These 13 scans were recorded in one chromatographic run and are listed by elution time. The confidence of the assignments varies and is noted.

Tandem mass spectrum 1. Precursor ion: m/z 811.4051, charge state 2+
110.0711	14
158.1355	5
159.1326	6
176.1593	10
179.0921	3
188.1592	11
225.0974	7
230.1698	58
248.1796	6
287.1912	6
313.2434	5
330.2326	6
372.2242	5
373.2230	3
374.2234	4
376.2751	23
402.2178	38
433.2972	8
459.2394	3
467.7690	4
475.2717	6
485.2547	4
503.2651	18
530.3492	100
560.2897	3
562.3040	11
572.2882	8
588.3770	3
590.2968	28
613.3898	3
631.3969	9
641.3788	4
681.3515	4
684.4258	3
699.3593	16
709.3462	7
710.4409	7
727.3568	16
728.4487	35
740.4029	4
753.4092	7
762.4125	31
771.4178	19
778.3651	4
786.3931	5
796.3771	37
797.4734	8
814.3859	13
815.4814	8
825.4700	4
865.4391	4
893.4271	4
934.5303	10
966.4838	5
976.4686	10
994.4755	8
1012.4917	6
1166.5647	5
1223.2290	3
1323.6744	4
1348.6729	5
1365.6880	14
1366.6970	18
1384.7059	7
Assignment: [TMT6plex]-GDTSHS[Phospho]PTPGK[TMT6plex]
Confidence in the match: almost certain, 98%
Modifications: a TMT 6/10/11-plex tag on the N-terminus, phosphorylation on S6 and a TMT 6/10/11-plex tag on K11; Mass error: +2.6 ppm; Stretches of unproven order: none
Peak labels:
110.07	H immonium
225.10	SH internal
230.17	whole tag
287.19	b1
374.22	a2
376.28	y1
402.22	b2
433.30	y2
467.77	y7-H3PO4^2
475.27	a3
485.25	b3-H2O
503.27	b3
530.35	y3
562.30	a4
572.29	b4-H2O
590.30	b4
613.39	y4-H2O
631.40	y4
699.36	a5
709.35	b5-H2O
710.44	y5-H2O
727.36	b5
728.45	y5
762.41	prec-H3PO4^2
796.38	b6-H3PO4
797.47	y6-H3PO4
893.43	b7-H3PO4
934.53	y7-H3PO4
994.48	b8-H3PO4

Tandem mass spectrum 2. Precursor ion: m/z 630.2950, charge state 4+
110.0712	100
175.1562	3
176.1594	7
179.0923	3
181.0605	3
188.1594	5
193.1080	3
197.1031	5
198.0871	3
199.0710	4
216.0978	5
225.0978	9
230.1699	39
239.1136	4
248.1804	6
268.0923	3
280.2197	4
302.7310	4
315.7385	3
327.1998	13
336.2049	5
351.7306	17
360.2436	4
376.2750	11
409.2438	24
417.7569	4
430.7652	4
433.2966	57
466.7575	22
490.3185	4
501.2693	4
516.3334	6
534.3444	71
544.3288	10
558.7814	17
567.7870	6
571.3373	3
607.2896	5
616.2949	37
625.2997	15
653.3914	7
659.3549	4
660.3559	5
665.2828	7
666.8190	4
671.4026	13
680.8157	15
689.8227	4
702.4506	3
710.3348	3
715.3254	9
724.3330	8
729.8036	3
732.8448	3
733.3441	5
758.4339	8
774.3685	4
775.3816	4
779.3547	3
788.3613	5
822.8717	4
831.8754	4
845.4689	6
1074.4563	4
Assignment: [TMT6plex]-K[TMT6plex]DDDS[Phospho]DDESQSSHTGK[TMT6plex]
Confidence in the match: almost certain, 99%
Modifications: a TMT 6/10/11-plex tag on the N-terminus, a TMT 6/10/11-plex tag on K1, phosphorylation on S5 and a TMT 6/10/11-plex tag on K16; Mass error: +1.3 ppm; Stretches of unproven order: K1-D2, S9-Q10
Peak labels:
110.07	H immonium
197.10	SH-CO internal
198.09	SQ-H2O internal
216.10	SQ internal
225.10	SH internal
230.17	whole tag
239.11	HT internal
327.20	y4-H2O^2
336.20	y4^2
351.73	b2^2
376.28	y1
409.24	b3^2
433.30	y2
466.76	b4^2
501.27	b5-H3PO4^2
516.33	y3-H2O
534.34	y3
558.78	b6-H3PO4^2
616.29	b7-H3PO4^2
653.39	y4-H2O
665.28	b7^2
671.40	y4
680.82	b8-H3PO4^2
702.45	b2
710.33	y11^2
724.33	b9-H3PO4^2
729.80	b8^2
758.43	y5
788.36	b10-H3PO4^2
831.88	b11-H3PO4^2
845.47	y6

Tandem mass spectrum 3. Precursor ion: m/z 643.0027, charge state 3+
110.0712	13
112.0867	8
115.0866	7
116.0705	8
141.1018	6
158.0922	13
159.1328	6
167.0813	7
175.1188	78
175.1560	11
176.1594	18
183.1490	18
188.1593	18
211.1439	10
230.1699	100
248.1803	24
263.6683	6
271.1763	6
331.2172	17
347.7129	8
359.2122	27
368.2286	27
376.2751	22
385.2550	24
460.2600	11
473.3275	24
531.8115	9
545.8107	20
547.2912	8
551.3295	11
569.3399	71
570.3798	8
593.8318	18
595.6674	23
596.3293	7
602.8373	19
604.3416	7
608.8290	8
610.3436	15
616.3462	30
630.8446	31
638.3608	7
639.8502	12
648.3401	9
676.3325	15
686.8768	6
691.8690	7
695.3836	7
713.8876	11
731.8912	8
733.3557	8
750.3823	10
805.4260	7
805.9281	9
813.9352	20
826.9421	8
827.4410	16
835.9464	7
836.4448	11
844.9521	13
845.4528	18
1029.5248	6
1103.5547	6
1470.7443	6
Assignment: [TMT6plex]-ETSEGK[TMT6plex]TS[Phospho]PSPIR
Confidence in the match: highly likely, 95%
Modifications: a TMT 6/10/11-plex tag on the N-terminus, a TMT 6/10/11-plex tag on K6 and phosphorylation on S8; Mass error: -0.1 ppm; Stretches of unproven order: P9-S10, P11-I12
Peak labels:
112.09	R-NH3 immonium
158.09	y1-NH3
175.12	y1
230.17	whole tag
271.18	y2-NH3
331.22	a1
359.21	b1
368.23	y3-NH3
385.26	y3
460.26	b2
545.81	b6^2
547.29	b3
551.33	y5-H2O
569.34	y5
596.33	b7^2
610.34	prec-H3PO4^3
630.84	b8-H3PO4^2
638.36	y6-H3PO4
648.34	a4
676.33	b4
733.36	b5

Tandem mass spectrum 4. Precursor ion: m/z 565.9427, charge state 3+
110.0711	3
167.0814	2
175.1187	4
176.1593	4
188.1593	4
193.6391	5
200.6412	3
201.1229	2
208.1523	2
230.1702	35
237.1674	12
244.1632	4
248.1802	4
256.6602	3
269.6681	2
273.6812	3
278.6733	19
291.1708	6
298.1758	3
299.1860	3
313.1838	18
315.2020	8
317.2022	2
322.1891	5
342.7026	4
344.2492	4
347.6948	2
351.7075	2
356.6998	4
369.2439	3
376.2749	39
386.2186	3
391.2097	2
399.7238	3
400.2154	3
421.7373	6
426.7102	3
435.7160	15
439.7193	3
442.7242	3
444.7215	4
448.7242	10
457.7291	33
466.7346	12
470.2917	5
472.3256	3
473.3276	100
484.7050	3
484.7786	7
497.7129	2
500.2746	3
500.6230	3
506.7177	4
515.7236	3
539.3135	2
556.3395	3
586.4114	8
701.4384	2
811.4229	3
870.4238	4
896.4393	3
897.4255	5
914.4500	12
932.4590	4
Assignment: [TMT6plex]-RTS[Phospho]SSS[Phospho]DIPK[TMT6plex]
Confidence in the match: about even, 55%
Other candidates: [TMT6plex]-RTS[Phospho]SS[Phospho]SDIPK[TMT6plex] - less likely, 30%
Peak labels, assuming the first:
193.64	b1^2
230.17	whole tag
237.17	y2^2
244.16	b2^2
278.67	b3-H3PO4^2
322.19	b4-H3PO4^2
376.27	y1
470.29	b2-NH3
473.33	y2
506.72	b7-H3PO4^2
556.34	b3-H3PO4
586.41	y3
701.44	y4

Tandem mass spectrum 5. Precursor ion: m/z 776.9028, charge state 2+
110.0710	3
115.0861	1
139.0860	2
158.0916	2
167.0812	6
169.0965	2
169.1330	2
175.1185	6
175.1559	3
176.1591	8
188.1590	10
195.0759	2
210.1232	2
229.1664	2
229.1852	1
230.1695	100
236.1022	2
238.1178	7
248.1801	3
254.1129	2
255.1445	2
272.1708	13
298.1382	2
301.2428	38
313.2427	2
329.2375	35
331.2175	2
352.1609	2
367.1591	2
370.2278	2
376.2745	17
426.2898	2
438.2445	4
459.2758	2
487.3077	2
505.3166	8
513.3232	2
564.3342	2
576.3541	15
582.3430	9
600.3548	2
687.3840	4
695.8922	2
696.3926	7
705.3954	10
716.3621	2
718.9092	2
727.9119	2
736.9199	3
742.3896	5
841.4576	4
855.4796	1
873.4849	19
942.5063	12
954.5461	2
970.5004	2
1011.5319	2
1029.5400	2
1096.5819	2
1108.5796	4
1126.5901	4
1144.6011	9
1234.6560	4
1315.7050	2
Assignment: [TMT6plex]-VPSS[Phospho]PAEAEK[TMT6plex]
Confidence in the match: almost certain, 99%
Modifications: a TMT 6/10/11-plex tag on the N-terminus, phosphorylation on S4 and a TMT 6/10/11-plex tag on K10; Mass error: -2.6 ppm; Stretches of unproven order: P5-A6
Peak labels:
169.10	PA internal
230.17	whole tag
298.14	PAE internal
301.24	a1
329.24	b1
376.27	y1
426.29	b2
487.31	y2-H2O
505.32	y2
513.32	b3
576.35	y3
582.34	b4-H3PO4
687.38	y4-H2O
705.40	y4
727.91	prec-H3PO4^2
855.48	y6-H2O
873.48	y6
942.51	y7-H3PO4
1029.54	y8-H3PO4
1126.59	y9-H3PO4

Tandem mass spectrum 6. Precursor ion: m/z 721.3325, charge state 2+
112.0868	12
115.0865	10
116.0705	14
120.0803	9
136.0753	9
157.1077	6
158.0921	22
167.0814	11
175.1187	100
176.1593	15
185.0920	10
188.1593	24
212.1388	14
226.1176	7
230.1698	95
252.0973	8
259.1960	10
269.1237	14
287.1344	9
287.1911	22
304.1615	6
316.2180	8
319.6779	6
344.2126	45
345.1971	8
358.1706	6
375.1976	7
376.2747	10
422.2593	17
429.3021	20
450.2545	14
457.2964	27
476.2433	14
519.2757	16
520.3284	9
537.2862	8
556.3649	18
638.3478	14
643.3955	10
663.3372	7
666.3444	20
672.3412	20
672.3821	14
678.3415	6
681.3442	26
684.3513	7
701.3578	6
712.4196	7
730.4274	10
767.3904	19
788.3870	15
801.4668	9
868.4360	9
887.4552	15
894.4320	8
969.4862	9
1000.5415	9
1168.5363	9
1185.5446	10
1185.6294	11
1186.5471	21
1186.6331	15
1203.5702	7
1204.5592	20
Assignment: [TMT6plex]-GYS[Phospho]FTTTAER
Confidence in the match: about even, 45%
Other candidates: [TMT6plex]-GYSFT[Phospho]TTAER - less likely, 30%; [TMT6plex]-GYSFTT[Phospho]TAER - less likely, 20%
Peak labels, assuming the first:
112.09	R-NH3 immonium
120.08	F immonium
136.08	Y immonium
157.11	y1-H2O
158.09	y1-NH3
175.12	y1
230.17	whole tag
259.20	a1
287.13	y2-NH3
287.19	b1
304.16	y2
358.17	y3-NH3
375.20	y3
422.26	a2
450.25	b2
476.24	y4
519.28	b3-H3PO4
666.34	b4-H3PO4
672.34	prec-H3PO4^2
678.34	y6
767.39	b5-H3PO4
868.44	b6-H3PO4
894.43	y8-H3PO4
969.49	b7-H3PO4

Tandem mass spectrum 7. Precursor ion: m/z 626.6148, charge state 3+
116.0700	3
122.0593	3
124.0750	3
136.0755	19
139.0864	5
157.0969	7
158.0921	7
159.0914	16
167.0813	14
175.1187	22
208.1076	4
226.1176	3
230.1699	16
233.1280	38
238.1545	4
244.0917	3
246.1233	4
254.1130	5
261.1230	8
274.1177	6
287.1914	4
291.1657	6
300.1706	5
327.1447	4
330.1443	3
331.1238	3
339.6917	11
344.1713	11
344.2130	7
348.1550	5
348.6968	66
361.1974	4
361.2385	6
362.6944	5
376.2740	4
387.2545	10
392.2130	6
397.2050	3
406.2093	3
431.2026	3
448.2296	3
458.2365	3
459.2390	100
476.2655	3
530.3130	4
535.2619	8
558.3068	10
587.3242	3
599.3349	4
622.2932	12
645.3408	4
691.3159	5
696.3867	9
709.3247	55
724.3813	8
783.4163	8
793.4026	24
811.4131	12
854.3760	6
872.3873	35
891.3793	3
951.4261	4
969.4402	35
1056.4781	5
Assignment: [TMT6plex]-GGDVS[Phospho]PSPYSSSSWR
Confidence in the match: highly likely, 95%
Modifications: a TMT 6/10/11-plex tag on the N-terminus and phosphorylation on S5; Mass error: +1.6 ppm; Stretches of unproven order: S5-P6
Peak labels:
136.08	Y immonium
158.09	y1-NH3
159.09	W immonium
175.12	y1
230.17	whole tag
233.13	PY-CO internal
246.12	SW-CO internal
261.12	PY internal
274.12	SW internal
287.19	b1
330.14	SPY-H2O internal
344.17	y2-NH3
344.21	b2
348.16	SPY internal
361.20	y2
431.20	y3-NH3
448.23	y3
459.24	b3
530.31	a4
535.26	y4
558.31	b4
622.29	y5
691.32	y6-H2O
709.32	y6
724.38	b6-H3PO4
811.41	b7-H3PO4
854.38	y7-H2O
872.39	y7
891.38	b7-H2O
951.43	y8-H2O
969.44	y8
1056.48	y9

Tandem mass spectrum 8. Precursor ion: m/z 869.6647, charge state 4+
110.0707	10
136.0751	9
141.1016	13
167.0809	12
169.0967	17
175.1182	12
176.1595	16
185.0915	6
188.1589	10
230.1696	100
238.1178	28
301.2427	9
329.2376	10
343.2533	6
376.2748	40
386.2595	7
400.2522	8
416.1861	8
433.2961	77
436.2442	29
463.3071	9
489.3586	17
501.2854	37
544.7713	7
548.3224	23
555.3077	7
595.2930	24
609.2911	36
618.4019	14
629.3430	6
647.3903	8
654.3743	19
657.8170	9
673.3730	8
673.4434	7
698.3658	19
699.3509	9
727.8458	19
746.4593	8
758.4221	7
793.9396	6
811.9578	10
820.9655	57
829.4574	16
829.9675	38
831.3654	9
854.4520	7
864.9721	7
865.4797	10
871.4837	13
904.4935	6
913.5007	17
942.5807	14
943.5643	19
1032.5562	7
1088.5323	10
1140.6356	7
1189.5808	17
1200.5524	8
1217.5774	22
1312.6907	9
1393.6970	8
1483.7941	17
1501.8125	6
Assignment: [TMT6plex]-LREQDC[Carbamidomethyl]GEPAS[Phospho]PAASISRLS[Phospho]GEQVDGK[TMT6plex]
Confidence in the match: about even, 40%
Other candidates: [TMT6plex]-LREQDC[Carbamidomethyl]GEPAS[Phospho]PAASIS[Phospho]RLSGEQVDGK[TMT6plex] - less likely, 30%; [TMT6plex]-LREQDC[Carbamidomethyl]GEPAS[Phospho]PAAS[Phospho]ISRLSGEQVDGK[TMT6plex] - less likely, 25%
Peak labels, assuming the first:
230.17	whole tag
343.25	b1
376.27	y1
433.30	y2
436.24	b5^2
544.77	b7^2
548.32	y3
609.29	b8^2
647.39	y4
657.82	b9^2
699.35	y10^2
727.85	b11-H3PO4^2
758.42	y5-NH3
793.94	y13-H3PO4^2
829.46	y14-H3PO4^2
854.45	b5-NH3
864.97	y15-H3PO4^2
865.48	y15-H3PO4^2 M+1
871.48	b5
904.49	y6
913.50	y16-H3PO4^2
1088.53	b7
1189.58	a8
1200.55	b8-NH3
1217.58	b8

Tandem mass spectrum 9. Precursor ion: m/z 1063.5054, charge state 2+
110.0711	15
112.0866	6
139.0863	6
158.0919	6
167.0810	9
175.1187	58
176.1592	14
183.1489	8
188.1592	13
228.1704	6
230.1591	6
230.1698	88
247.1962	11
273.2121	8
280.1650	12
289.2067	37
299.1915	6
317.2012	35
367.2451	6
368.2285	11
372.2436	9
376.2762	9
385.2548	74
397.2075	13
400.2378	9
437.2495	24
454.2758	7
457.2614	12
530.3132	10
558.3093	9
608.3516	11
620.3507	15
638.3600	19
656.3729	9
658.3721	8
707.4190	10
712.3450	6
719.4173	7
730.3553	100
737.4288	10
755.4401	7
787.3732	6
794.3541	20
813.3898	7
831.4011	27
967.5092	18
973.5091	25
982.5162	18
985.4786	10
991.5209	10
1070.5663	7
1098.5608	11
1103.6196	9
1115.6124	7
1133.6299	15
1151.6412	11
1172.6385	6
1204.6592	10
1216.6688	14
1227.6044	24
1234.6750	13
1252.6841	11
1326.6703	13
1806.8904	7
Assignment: [TMT6plex]-SM[Oxidation]GTGDT[Phospho]PGLEVPSSPLR
Confidence in the match: about even, 60%
Other candidates: [TMT6plex]-SM[Oxidation]GTGDTPGLEVPSS[Phospho]PLR - less likely, 30%
Peak labels, assuming the first:
112.09	R-NH3 immonium
158.09	y1-NH3
175.12	y1
230.17	whole tag
289.21	a1
317.20	b1
367.25	y3-H2O
368.23	y3-NH3
385.25	y3
397.21	PGLE internal
400.24	b2-CH4SO
454.28	y4-H2O
457.26	b3-CH4SO
558.31	b4-CH4SO
638.36	y6-H2O
656.37	y6
730.36	b6-CH4SO
737.43	y7-H2O
755.44	y7
794.35	b6
1133.63	y11-H2O
1151.64	y11
1234.68	y12-H3PO4

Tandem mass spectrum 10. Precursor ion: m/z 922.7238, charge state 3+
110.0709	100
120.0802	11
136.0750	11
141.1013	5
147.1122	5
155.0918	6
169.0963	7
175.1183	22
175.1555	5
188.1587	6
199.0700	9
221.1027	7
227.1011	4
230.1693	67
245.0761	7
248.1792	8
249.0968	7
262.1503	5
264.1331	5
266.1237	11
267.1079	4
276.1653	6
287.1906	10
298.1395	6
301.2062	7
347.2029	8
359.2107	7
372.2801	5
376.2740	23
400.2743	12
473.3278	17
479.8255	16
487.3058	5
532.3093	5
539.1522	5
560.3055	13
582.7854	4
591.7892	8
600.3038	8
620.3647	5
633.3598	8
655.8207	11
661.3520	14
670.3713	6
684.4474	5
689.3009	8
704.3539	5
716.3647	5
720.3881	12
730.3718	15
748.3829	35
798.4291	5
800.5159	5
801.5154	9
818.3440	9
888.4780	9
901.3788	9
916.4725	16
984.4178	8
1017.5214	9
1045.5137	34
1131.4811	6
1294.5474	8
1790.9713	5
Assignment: [TMT6plex]-GLC[Carbamidomethyl]TSPAEHQYFM[Oxidation]T[Phospho]EY[Phospho]VATR
Confidence in the match: more likely than not, 75%
Other candidates: [TMT6plex]-GLC[Carbamidomethyl]TSPAEHQY[Phospho]FM[Oxidation]TEY[Phospho]VATR - less likely, 25%
Peak labels, assuming the first:
110.07	H immonium
120.08	F immonium
136.08	Y immonium
141.10	PA-CO internal
169.10	PA internal
175.12	y1
230.17	whole tag
249.10	EH-H2O internal
266.12	HQ internal
267.11	EH internal
276.17	y2
287.19	b1
298.14	PAE internal
347.20	y3
372.28	a2
400.27	b2
532.31	a3
560.31	b3
582.79	b9-H2O^2
591.79	b9^2
633.36	a4
655.82	b10^2
661.35	b4
689.30	y5
720.39	a5
730.37	b5-H2O
748.38	b5
818.34	y6
888.48	a7
901.38	y7-H3PO4
916.47	b7
1017.52	a8
1045.51	b8

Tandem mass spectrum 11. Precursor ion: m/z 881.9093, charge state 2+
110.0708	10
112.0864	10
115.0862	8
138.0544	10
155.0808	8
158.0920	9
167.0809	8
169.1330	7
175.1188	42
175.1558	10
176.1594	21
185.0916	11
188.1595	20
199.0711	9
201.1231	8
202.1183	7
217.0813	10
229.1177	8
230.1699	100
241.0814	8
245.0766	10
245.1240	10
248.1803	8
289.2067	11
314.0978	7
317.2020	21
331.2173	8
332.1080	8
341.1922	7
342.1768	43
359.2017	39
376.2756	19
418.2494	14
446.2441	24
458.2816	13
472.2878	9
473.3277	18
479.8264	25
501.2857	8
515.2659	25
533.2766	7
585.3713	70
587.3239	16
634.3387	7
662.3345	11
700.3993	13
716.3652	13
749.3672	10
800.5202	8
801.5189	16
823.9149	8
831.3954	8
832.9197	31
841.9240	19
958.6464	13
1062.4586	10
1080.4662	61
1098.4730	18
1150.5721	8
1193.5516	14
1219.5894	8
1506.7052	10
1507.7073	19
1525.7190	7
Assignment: [TMT6plex]-SES[Phospho]FSSEDLIPSR
Confidence in the match: more likely than not, 70%
Other candidates: [TMT6plex]-SESFS[Phospho]SEDLIPSR - less likely, 20%; [TMT6plex]-SESFSS[Phospho]EDLIPSR - less likely, 5%
Peak labels, assuming the first:
112.09	R-NH3 immonium
158.09	y1-NH3
167.08	PS-H2O internal
175.12	y1
185.09	PS internal
199.07	SE-H2O internal
201.12	DL-CO internal
217.08	SE internal
229.12	DL internal
230.17	whole tag
245.08	ED internal
245.12	y2-NH3
289.21	a1
314.10	SED-H2O internal
317.20	b1
332.11	SED internal
341.19	y3-H2O
342.18	y3-NH3
359.20	y3
418.25	a2
446.24	b2
472.29	y4
515.27	b3-H3PO4
585.37	y5
662.33	b4-H3PO4
700.40	y6
749.37	b5-H3PO4
832.92	prec-H3PO4^2
1080.47	b8-H3PO4
1150.57	y10
1193.55	b9-H3PO4
1219.59	y11-H3PO4

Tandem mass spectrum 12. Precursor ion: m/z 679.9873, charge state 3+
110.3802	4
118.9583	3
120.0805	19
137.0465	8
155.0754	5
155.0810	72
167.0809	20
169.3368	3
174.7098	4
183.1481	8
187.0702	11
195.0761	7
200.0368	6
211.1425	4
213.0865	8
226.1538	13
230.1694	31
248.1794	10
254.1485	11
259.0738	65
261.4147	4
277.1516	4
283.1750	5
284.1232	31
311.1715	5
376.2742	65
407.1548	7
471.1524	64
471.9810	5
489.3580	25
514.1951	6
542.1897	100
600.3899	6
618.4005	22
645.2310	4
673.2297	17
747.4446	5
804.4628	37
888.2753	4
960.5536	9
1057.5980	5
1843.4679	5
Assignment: [Acetyl]-S[Phospho]M[Oxidation]PDAMPLPGVGEELK[TMT6plex]
Confidence in the match: almost certain, 99%
Modifications: acetylation on the N-terminus, phosphorylation on S1, oxidation on M2 and a TMT 6/10/11-plex tag on K16; Mass error: -0.1 ppm; Stretches of unproven order: S1-L8, G10-V11
Peak labels:
155.08	PG internal
183.15	PL-CO internal
187.07	DA internal
211.14	PL internal
213.09	PD internal
230.17	whole tag
254.15	PGV internal
259.07	b2-H3PO4
284.12	PDA internal
311.17	PGVG internal
376.27	y1
471.15	b4-H3PO4
489.36	y2
542.19	b5-H3PO4
600.39	y3-H2O
618.40	y3
673.23	b6-H3PO4
747.44	y4
804.46	y5
960.55	y7
1057.60	y8

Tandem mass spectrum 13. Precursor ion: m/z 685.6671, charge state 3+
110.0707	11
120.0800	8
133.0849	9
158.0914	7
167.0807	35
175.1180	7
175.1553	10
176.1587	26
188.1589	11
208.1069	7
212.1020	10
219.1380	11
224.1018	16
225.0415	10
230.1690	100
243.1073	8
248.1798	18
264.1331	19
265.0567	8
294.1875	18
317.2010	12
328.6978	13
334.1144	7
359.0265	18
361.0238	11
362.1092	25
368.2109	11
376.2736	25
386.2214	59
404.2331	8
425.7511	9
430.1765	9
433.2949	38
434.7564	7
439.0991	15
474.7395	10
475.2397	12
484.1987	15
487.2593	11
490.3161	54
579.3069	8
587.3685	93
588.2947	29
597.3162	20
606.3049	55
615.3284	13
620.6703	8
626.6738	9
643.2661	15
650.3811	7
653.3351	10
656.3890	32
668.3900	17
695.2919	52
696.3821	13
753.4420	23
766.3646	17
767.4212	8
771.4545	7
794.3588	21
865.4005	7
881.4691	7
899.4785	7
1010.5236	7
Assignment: [TMT6plex]-SS[Phospho]PNVANQPPS[Phospho]PGGK[TMT6plex]
Confidence in the match: highly likely, 90%
Modifications: a TMT 6/10/11-plex tag on the N-terminus, phosphorylation on S2, phosphorylation on S11 and a TMT 6/10/11-plex tag on K15; Mass error: +7.5 ppm; Stretches of unproven order: P3-N4, N7-Q8, P9-S11
Peak labels:
212.10	PN internal
230.17	whole tag
243.11	NQ internal
265.06	S[Phospho]P internal
294.19	y4^2
317.20	b1
328.70	y5-H3PO4^2
362.11	PPS[Phospho] internal
376.27	y1
386.22	b2-H3PO4
425.75	y7-H3PO4^2
433.29	y2
474.74	y7^2
484.20	b2
490.32	y3
587.37	y4
597.32	b4-H3PO4
656.39	y5-H3PO4
695.29	b4
696.38	b5-H3PO4
753.44	y6-H3PO4
766.36	a5
767.42	b6-H3PO4
794.36	b5
865.40	b6
881.47	b7-H3PO4

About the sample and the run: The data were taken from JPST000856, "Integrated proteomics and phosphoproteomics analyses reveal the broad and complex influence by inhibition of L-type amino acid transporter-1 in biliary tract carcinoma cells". The analysed material came from Homo sapiens. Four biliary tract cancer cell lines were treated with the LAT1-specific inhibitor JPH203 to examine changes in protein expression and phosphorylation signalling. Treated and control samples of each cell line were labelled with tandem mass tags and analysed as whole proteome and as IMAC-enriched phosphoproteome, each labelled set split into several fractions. Cells treated with JPH203 for 1 day; proteins digested, TMT-labelled, phosphopeptides enriched by immobilized metal affinity chromatography (IMAC) or whole proteome analysed; fractionated; LC-MS/MS on Q Exactive with MS2-based TMT quantitation. The sample: strain: KKU-100; material: biliary tract cancer cells; extract: IMAC phosphopeptide enrichment. Proteins were proteolysed with trypsin. The instrument was Q Exactive.